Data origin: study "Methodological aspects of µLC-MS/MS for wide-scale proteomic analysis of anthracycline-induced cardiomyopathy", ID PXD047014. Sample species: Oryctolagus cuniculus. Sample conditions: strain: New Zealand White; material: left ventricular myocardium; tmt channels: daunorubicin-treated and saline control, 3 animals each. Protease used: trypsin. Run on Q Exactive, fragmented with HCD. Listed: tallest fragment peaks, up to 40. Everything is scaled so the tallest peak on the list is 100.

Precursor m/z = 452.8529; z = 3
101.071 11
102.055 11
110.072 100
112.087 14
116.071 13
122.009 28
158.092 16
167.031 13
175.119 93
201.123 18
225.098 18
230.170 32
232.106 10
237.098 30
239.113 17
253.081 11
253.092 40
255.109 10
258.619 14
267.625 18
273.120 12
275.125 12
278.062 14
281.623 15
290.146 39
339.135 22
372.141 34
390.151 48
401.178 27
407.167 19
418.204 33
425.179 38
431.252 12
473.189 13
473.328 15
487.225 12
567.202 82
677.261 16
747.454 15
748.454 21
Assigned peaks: imm(Q) (101.071) | imm(H) (110.072) | imm(R-NH3) (112.087) | y1-NH3 (158.092) | y1 (175.119) | a2 (225.098) | b4-H2O++ (237.098) | HT internal (239.113) | b2 (253.092) | y2-NH3 (273.120) | HH internal (275.125) | C[Methylthio]Q internal (278.062) | b5++ (281.623) | y2 (290.146) | b6++ (339.135) | b3-H2O (372.141) | b3 (390.151) | y3-NH3 (401.178) | y3 (418.204) | HTAD internal (425.179) | b4-H2O (473.189) | y4 (567.202) | b6 (677.261)
Possible sequences:
#1 DHHTADLC[Methylthio]QDR (99%)
Mods: methylthio (MMTS) blocking on C8; Precursor mass error: +1.6 ppm; Bonds covered: 8 of 10; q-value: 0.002; Protein's organism: Oryctolagus cuniculus; Precursor neutral mass: 1355.537 Da; Order not fixed by the main ion series: D1-H2, T4-A5